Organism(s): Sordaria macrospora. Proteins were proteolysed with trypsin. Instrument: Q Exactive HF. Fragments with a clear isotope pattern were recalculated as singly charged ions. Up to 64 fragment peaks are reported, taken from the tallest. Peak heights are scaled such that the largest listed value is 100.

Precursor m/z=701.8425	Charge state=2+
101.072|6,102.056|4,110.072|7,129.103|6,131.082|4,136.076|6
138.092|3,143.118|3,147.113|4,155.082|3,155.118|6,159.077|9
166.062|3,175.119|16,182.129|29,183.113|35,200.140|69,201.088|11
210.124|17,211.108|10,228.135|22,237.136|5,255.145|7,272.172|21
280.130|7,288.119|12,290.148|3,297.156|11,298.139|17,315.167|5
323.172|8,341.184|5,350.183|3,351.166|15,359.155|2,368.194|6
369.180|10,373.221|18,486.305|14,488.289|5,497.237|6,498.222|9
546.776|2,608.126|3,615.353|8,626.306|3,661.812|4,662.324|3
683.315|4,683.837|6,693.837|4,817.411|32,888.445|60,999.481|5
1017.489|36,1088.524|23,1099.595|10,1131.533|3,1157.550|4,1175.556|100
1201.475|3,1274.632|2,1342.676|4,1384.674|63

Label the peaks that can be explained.
a1 = 101.072 | Imm-E = 102.056 | int SA-CO = 131.082 | int SA = 159.077 | y1 = 175.119 | a2 = 200.140 | int AE = 201.088 | b2-H2O = 210.124 | b2-NH3 = 211.108 | b2 = 228.135 | y2-NH3 = 255.145 | y2 = 272.172 | int SAE = 288.119 | b3-H2O = 297.156 | b3-NH3 = 298.139 | b3 = 315.167 | int SAEA = 359.155 | b4-H2O = 368.194 | b4-NH3 = 369.180 | y3 = 373.221 | y4 = 486.305 | b5-H2O = 497.237 | b5-NH3 = 498.222 | y5 = 615.353 | y7 = 817.411 | y8 = 888.445 | y9-H2O = 999.481 | y9 = 1017.489 | y10 = 1088.524 | y11-H2O = 1157.550 | y11 = 1175.556 | y12 = 1274.632

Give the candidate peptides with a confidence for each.
QVSAEADSEITPR
Confidence in the match: 0.99

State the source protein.
Eukaryotic translation initiation factor 3 subunit C (NIP1, A0A8S8ZJD4), residues 472 to 484.

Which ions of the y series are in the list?
y1, y2, y3, y4, y5, y7, y8, y9, y10, y11 and y12.

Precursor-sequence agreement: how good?
m/z calculated: 701.8441. Resulting error: -2.2 ppm.

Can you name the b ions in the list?
b2 and b3.